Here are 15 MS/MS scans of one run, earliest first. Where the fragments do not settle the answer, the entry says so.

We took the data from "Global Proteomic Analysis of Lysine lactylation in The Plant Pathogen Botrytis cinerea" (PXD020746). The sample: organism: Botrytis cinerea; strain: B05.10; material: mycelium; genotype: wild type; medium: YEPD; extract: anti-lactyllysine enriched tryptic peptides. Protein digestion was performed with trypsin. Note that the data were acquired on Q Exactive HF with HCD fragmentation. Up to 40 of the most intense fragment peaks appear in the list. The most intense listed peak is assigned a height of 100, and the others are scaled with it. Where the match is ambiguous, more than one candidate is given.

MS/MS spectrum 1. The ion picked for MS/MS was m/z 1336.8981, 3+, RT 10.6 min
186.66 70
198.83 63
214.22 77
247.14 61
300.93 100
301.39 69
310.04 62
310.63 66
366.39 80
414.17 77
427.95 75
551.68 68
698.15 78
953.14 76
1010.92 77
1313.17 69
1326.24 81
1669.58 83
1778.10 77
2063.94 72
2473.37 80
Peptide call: unknown
Precursor neutral mass: 4007.672 Da

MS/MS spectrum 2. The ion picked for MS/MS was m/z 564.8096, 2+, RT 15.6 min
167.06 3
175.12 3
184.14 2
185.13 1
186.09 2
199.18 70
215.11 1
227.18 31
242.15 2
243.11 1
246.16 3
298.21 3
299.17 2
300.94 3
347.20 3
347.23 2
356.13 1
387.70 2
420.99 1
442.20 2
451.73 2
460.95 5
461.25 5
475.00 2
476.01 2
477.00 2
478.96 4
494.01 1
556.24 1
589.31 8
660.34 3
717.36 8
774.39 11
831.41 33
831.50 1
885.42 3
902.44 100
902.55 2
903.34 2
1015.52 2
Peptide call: LIAGGGAQNTAR [0.99]
Modifications: none
Formula: C46H81N17O16
Bond coverage: 11 of 11
Precursor neutral mass: 1127.605 Da
Annotated peaks: {"y10+": 902.44, "a2+": 199.18, "y9+": 831.41, "b2+": 227.18, "y8+": 774.39, "y7+": 717.36, "y5+": 589.31, "y4+": 461.25, "y6+": 660.34, "y1+": 175.12, "y10-NH3+": 885.42, "b3+": 298.21, "y3+": 347.20, "y2+": 246.16, "y8++": 387.70, "y11+": 1015.52, "y10++": 451.73, "internal-AGG": 186.09, "internal-IAGG": 299.17, "internal-IAG": 242.15, "internal-QN-CO": 215.11, "internal-IA": 185.13, "internal-QN": 243.11}

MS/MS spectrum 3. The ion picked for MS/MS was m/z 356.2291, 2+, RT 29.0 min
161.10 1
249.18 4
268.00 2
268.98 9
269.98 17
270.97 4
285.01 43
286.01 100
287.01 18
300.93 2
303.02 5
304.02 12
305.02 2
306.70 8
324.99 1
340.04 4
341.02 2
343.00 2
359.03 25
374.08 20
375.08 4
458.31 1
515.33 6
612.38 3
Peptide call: VPGIGLR [0.75]
Precursor neutral mass: 710.444 Da
Annotated peaks: {"y6++": 306.70, "y5+": 515.33, "y6+": 612.38, "y4+": 458.31}

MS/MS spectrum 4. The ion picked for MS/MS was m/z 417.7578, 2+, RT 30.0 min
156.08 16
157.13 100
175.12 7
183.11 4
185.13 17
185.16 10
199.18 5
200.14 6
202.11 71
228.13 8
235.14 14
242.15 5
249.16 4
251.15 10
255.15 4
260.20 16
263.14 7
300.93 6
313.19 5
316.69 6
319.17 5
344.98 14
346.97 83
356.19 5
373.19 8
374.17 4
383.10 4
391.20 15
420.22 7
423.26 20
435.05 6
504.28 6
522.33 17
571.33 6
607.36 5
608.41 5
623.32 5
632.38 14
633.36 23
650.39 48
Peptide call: AIQVYIK [0.65]
Precursor neutral mass: 833.501 Da
Annotated peaks: {"a2+": 157.13, "y5+": 650.39, "y5-NH3+": 633.36, "y3+": 423.26, "y4+": 522.33, "b2+": 185.13, "y2+": 260.20, "internal-QVY": 391.20, "internal-IQVY": 504.28, "b3+": 313.19}

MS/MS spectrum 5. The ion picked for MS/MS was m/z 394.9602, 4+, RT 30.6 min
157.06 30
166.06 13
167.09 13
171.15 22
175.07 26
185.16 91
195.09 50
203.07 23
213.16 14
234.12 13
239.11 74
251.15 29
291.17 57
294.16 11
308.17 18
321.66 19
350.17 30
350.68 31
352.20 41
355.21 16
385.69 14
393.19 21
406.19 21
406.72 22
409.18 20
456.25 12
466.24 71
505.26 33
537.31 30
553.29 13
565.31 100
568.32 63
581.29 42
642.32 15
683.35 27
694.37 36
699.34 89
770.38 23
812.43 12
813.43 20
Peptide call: LHLC[Carbamidomethyl]GLISDGGVHAK [0.90]
Modifications: carbamidomethylation on C4
Formula: C68H113N21O20S
Bond coverage: 7 of 14
Precursor neutral mass: 1575.812 Da
Annotated peaks: {"y6+": 568.32, "b5+": 581.29, "b6+": 694.37, "b9++": 505.26, "b2+": 251.15, "y7+": 683.35, "y8+": 770.38, "internal-VHA": 308.17, "y3+": 355.21, "y8++": 385.69, "a5+": 553.29, "internal-GVH": 294.16}
Likely also present: THINVVVIGHVDSGK [z=4] - b2+ 239.11, y3+ 291.17, b3+ 352.20, y4+ 406.19, b4+ 466.24, b5+ 565.31, y6+ 642.32, y7+ 699.34, y8+ 812.43

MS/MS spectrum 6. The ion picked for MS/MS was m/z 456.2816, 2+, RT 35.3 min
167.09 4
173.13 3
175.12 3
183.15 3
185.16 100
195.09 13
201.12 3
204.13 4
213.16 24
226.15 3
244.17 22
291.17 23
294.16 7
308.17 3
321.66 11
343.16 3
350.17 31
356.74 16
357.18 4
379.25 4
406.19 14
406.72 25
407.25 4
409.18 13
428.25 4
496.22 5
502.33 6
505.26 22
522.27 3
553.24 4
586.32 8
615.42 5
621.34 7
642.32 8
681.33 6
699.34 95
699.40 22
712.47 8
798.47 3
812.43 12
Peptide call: LVLGDAVPK [0.40]; else LVLQDVPK [0.40]
Precursor neutral mass: 910.549 Da
Annotated peaks, assuming the first: {"a2+": 185.16, "b2+": 213.16, "y7+": 699.40, "y2+": 244.17, "y6+": 586.32, "internal-LGDA": 357.18, "internal-GDAV": 343.16, "y8+": 798.47, "y2-H2O+": 226.15}

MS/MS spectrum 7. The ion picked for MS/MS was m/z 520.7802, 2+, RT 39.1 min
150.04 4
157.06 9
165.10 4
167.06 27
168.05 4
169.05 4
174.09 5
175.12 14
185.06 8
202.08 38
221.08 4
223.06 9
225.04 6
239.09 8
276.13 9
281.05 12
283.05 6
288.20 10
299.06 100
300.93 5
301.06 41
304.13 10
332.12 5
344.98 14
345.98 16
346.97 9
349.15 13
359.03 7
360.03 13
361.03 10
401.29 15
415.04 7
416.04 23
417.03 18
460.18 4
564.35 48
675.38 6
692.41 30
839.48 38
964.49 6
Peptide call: SNFQYILR [0.99]
Modifications: none
Formula: C48H73N13O13
Bond coverage: 6 of 7
Precursor neutral mass: 1039.546 Da
Annotated peaks: {"y4+": 564.35, "y6+": 839.48, "b2+": 202.08, "y5+": 692.41, "y3+": 401.29, "y1+": 175.12, "b3+": 349.15, "y2+": 288.20, "b2-NH3+": 185.06, "y5-NH3+": 675.38, "b3-NH3+": 332.12, "a2+": 174.09, "b4-NH3+": 460.18}

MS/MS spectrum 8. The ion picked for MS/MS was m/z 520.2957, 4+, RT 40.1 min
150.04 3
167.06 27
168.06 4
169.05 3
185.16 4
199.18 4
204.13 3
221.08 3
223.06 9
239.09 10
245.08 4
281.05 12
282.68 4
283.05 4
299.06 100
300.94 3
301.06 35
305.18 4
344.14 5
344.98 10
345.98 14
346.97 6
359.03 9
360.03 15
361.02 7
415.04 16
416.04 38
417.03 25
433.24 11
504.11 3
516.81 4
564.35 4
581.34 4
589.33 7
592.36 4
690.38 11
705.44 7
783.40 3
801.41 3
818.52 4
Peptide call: KHNVLLIVDEVQTGVGATGK [0.90]
Modifications: none
Formula: C91H156N26O29
Bond coverage: 10 of 19
Precursor neutral mass: 2077.154 Da
Annotated peaks: {"y8+": 690.38, "y5+": 433.24, "b6+": 705.44, "y7+": 589.33, "b10++": 581.34, "b9++": 516.81, "b7+": 818.52, "y3+": 305.18, "b5+": 592.36, "y9-NH3+": 801.41, "y2+": 204.13}

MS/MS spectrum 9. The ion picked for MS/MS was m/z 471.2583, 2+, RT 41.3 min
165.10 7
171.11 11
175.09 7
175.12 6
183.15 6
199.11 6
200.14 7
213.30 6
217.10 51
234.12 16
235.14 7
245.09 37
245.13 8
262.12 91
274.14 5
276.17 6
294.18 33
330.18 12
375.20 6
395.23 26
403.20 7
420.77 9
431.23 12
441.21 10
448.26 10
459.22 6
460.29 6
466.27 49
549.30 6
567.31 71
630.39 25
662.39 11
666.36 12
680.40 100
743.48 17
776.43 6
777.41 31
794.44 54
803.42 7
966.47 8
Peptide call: FNLTATFK [0.98]
Modifications: none
Formula: C45H68N10O12
Bond coverage: 6 of 7
Precursor neutral mass: 940.502 Da
Annotated peaks: {"y6+": 680.40, "b2+": 262.12, "y5+": 567.31, "y7+": 794.44, "y4+": 466.27, "b2-NH3+": 245.09, "y2+": 294.18, "y7-NH3+": 777.41, "y3+": 395.23, "a2+": 234.12, "y6-H2O+": 662.39, "y4-H2O+": 448.26, "b3+": 375.20, "y2-H2O+": 276.17, "y5-H2O+": 549.30, "b4-NH3+": 459.22, "y7-H2O+": 776.43, "internal-TAT": 274.14}

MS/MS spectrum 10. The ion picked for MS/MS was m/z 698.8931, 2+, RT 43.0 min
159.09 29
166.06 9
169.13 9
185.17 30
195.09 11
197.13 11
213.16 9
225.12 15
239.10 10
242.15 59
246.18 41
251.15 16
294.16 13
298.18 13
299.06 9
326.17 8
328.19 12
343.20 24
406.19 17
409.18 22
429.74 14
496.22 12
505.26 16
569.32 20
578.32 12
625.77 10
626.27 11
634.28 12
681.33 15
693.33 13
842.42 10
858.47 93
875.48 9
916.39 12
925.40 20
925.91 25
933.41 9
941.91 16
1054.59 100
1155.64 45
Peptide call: LQTPVPSDIAISR [0.90]
Modifications: none
Formula: C61H105N17O20
Bond coverage: 3 of 12
Precursor neutral mass: 1395.772 Da
Annotated peaks: {"y10+": 1054.59, "y8+": 858.47, "b2+": 242.15, "y11+": 1155.64, "b3+": 343.20, "y11-H2O++": 569.32, "b2-NH3+": 225.12, "y8++": 429.74, "internal-TPV": 298.18, "y11++": 578.32, "internal-PV": 197.13, "internal-PV-CO": 169.13, "b3-NH3+": 326.17}

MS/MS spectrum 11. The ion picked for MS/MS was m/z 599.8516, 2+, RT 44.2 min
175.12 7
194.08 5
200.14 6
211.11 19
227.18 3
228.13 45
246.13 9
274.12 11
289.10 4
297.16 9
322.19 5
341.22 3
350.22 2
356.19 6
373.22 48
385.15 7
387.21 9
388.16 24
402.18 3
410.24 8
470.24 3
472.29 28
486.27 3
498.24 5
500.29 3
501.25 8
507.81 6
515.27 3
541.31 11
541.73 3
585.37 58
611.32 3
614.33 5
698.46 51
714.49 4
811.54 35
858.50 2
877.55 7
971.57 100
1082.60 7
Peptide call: VQC[Carbamidomethyl]LILVPTR [0.99]
Modifications: carbamidomethylation on C3
Formula: C53H95N15O14S
Bond coverage: 7 of 9
Precursor neutral mass: 1197.689 Da
Annotated peaks: {"y8+": 971.57, "y5+": 585.37, "y6+": 698.46, "y3+": 373.22, "b2+": 228.13, "y7+": 811.54, "y4+": 472.29, "b3+": 388.16, "b2-NH3+": 211.11, "y9-H2O++": 541.31, "internal-C[Carbamidomethyl]L": 274.12, "internal-C[Carbamidomethyl]LI": 387.21, "internal-C[Carbamidomethyl]L-CO": 246.13, "b4+": 501.25, "y9-NH3+": 1082.60, "y1+": 175.12, "a2+": 200.14, "y3-NH3+": 356.19, "b5+": 614.33, "internal-QC[Carbamidomethyl]": 289.10, "internal-QC[Carbamidomethyl]LI": 515.27, "internal-QC[Carbamidomethyl]L": 402.18, "internal-C[Carbamidomethyl]LIL": 500.29, "y6-NH3++": 341.22, "internal-LI": 227.18}

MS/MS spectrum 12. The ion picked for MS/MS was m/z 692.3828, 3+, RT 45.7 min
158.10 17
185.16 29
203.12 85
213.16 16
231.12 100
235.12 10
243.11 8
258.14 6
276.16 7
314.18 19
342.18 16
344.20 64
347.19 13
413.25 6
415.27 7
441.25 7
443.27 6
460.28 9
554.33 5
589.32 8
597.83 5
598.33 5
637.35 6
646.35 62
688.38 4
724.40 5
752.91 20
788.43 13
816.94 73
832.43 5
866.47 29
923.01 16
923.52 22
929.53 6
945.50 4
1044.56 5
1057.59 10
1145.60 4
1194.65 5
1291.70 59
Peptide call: MVLVGAGGVPHQQLVELAEK [0.99]
Modifications: none
Formula: C92H155N25O27S
Bond coverage: 15 of 19
Precursor neutral mass: 2074.127 Da
Annotated peaks: {"b2+": 231.12, "a2+": 203.12, "y16++": 816.94, "b3+": 344.20, "y11++": 646.35, "y11+": 1291.70, "internal-VL-CO": 185.16, "y17++": 866.47, "y18++ isotope": 923.52, "y14++": 752.91, "y18++": 923.01, "internal-VL": 213.16, "y15++": 788.43, "y3+": 347.19, "internal-PH": 235.12, "y9+": 1057.59, "y4+": 460.28, "internal-GAGG": 243.11, "y5+": 589.32, "a4+": 415.27, "y2+": 276.16, "y8+": 929.53, "y2-H2O+": 258.14, "b4+": 443.27, "y11-H2O++": 637.35, "y10+": 1194.65, "y10++ isotope": 598.33, "y10++": 597.83, "y13++": 724.40, "y6+": 688.38}

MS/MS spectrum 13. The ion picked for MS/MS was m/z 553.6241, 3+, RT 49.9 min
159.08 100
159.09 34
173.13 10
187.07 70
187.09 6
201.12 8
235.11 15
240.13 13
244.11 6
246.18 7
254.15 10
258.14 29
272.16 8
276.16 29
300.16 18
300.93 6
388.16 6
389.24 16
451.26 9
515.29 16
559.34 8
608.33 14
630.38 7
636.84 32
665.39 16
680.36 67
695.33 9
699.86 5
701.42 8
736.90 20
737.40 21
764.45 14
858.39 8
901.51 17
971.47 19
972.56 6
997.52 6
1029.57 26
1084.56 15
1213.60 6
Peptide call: DALSGWGAHVYIIEK [0.99]
Modifications: none
Formula: C77H115N19O22
Bond coverage: 11 of 14
Precursor neutral mass: 1657.850 Da
Annotated peaks: {"a2+": 159.08, "b2+": 187.07, "y12++": 680.36, "imm. W": 159.09, "y11++": 636.84, "y2-H2O+": 258.14, "y2+": 276.16, "y9+": 1029.57, "y13++ isotope": 737.40, "y13++": 736.90, "b3+": 300.16, "y7+": 901.51, "y9++": 515.29, "y3+": 389.24, "y5+": 665.39, "y6+": 764.45, "y10++": 608.33, "internal-LS-CO": 173.13, "y7++": 451.26, "a3+": 272.16, "internal-LS": 201.12, "internal-SGWG": 388.16, "internal-GW": 244.11, "y8+": 972.56}

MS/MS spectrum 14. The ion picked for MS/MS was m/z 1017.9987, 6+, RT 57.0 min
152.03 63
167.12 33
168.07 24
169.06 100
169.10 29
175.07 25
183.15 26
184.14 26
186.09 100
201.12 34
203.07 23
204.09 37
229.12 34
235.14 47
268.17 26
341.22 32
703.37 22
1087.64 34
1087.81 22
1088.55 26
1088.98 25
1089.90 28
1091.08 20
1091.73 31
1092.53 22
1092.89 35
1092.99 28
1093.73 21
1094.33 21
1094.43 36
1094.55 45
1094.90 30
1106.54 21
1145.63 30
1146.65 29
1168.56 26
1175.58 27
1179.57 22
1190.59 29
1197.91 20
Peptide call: no confident match
Precursor neutral mass: 6101.949 Da

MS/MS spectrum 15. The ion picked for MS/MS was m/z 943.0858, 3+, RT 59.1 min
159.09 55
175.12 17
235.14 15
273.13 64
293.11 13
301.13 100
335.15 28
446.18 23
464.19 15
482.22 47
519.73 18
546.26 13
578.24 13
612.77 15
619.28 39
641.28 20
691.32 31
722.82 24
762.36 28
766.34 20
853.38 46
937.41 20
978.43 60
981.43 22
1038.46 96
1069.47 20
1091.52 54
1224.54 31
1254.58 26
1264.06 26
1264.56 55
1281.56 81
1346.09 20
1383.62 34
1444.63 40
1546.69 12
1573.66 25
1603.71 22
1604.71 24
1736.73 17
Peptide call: HYYNLATDLYEYGWGQSFHFC[Carbamidomethyl]R [0.99]
Modifications: carbamidomethylation on C21
Formula: C132H171N33O36S
Bond coverage: 19 of 21
Precursor neutral mass: 2826.236 Da
Annotated peaks: {"b2+": 301.13, "y8+": 1038.46, "y10+": 1281.56, "a2+": 273.13, "b8+": 978.43, "imm. W": 159.09, "y20++ isotope": 1264.56, "b9+": 1091.52, "y3+": 482.22, "y6+": 853.38, "y11+": 1444.63, "y4+": 619.28, "b11+": 1383.62, "b5+": 691.32, "y9+": 1224.54, "y2+": 335.15, "b6+": 762.36, "b10+": 1254.58, "y20++": 1264.06, "y12+": 1573.66, "y11++": 722.82, "b13+ isotope": 1604.71, "b3-H2O+": 446.18, "b13+": 1603.71, "y7+": 981.43, "y5+": 766.34, "y10++": 641.28, "precursor-NH3+++": 937.41, "y8++": 519.73, "y1+": 175.12, "y13+": 1736.73, "y9++": 612.77, "b3+": 464.19, "b4+": 578.24, "internal-YE": 293.11, "b9++": 546.26, "b12+": 1546.69}